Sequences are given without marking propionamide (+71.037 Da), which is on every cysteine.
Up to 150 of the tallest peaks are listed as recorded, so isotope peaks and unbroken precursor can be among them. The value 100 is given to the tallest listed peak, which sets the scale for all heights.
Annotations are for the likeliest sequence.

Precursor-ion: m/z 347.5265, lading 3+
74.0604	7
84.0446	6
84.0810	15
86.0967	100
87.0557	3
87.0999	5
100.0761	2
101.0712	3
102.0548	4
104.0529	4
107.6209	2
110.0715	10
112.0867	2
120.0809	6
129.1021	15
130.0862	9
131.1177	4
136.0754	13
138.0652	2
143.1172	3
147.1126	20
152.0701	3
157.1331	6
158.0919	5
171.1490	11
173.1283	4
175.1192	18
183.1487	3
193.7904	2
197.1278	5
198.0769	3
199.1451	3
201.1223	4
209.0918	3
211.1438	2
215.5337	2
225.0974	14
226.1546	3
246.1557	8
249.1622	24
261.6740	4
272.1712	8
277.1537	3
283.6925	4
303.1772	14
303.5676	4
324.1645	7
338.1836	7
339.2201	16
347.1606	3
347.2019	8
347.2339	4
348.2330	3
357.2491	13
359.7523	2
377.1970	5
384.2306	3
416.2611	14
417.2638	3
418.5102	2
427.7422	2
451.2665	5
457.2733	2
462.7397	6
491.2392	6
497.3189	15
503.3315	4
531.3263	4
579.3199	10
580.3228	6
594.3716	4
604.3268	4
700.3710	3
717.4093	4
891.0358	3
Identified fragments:
175.1192 → y1
246.1557 → y2
377.1970 → y3
491.2392 → y4
604.3268 → y5
717.4093 → y6
427.7422 → y7^2+
324.1645 → b3
158.0919 → y1-NH3
700.3710 → y6-NH3
462.7397 → y8-NH3^2+
338.1836 → SHI internal
451.2665 → SHIL internal
86.0967 → imm(L/I)
87.0557 → imm(N)
104.0529 → imm(M)
110.0715 → imm(H)
112.0867 → imm(R-NH3)
87.0999 → imm(L/I) M+1
Matches:
- VSHILNMAR (prob. 0.99)
Chemical formula: C44H77N15O12S
Precursor error: -1.9 ppm
Explained intensity: 36%
Protein's organism: Bos taurus
Neutral mass: 1039.558 Da
Residues whose order the peaks leave open: V1-S2

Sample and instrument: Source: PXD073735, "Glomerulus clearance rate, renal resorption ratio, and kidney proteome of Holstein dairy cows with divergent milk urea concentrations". Origin (species): Bos taurus. The sample: strain: German Holstein; material: kidney cortex and medulla; medium: total mixed ration, 15% crude protein. For digestion, trypsin was used. Instrument for these spectra: Q Exactive HF.